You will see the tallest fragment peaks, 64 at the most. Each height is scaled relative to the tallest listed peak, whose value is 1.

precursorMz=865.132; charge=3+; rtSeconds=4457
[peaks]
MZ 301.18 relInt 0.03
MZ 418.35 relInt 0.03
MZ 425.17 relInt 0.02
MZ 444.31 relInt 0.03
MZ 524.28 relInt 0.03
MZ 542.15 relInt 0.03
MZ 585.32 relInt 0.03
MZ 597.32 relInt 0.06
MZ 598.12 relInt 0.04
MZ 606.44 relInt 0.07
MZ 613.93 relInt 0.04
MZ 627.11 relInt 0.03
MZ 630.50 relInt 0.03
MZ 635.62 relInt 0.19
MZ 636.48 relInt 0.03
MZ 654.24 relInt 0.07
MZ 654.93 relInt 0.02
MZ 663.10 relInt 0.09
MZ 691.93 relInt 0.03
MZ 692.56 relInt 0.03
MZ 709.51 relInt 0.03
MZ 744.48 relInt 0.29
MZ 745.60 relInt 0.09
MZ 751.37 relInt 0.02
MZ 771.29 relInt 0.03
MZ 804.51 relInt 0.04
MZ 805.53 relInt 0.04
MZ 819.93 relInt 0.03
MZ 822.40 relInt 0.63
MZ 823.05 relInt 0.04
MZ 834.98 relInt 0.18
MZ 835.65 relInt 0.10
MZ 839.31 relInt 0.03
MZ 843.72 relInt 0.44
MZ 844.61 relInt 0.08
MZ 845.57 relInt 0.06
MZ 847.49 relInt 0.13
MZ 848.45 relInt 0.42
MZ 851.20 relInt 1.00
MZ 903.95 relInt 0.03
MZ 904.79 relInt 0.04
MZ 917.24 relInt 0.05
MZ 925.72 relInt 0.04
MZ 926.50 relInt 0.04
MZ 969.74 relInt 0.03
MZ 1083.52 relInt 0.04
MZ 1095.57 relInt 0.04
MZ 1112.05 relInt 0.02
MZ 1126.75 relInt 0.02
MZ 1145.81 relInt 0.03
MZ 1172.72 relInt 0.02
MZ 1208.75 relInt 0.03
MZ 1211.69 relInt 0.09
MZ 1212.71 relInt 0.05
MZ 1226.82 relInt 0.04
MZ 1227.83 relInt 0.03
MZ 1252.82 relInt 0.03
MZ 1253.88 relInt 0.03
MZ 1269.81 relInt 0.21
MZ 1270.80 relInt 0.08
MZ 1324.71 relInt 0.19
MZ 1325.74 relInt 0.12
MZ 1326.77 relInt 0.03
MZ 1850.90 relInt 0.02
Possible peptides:
#1 GRNPQTGEEIEIPASK(+43.01)VPAFKPGK [0.40]
Ion assignments: 301.18 (y3) | 425.17 (b4) | 606.44 (b11^2) | 630.50 (y6-NH3) | 635.62 (y12^2) | 663.10 (b12^2) | 691.93 (y13^2) | 744.48 (y7) | 745.60 (y7 isotope) | 822.40 (b8-H2O) | 843.72 (y8) | 844.61 (y8 isotope) | 925.72 (b17^2) | 1172.72 (y11) | 1211.69 (b11) | 1212.71 (b11 isotope) | 1269.81 (y12) | 1270.80 (y12 isotope) | 1324.71 (b12) | 1325.74 (b12 isotope)

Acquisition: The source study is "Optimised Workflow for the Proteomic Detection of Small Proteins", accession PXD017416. Sample origin: Bacillus subtilis subsp. subtilis str. 168. Digested with trypsin. MS2 fragmentation method: CID. Fragment masses are of low resolution, good to about 0.5 m/z.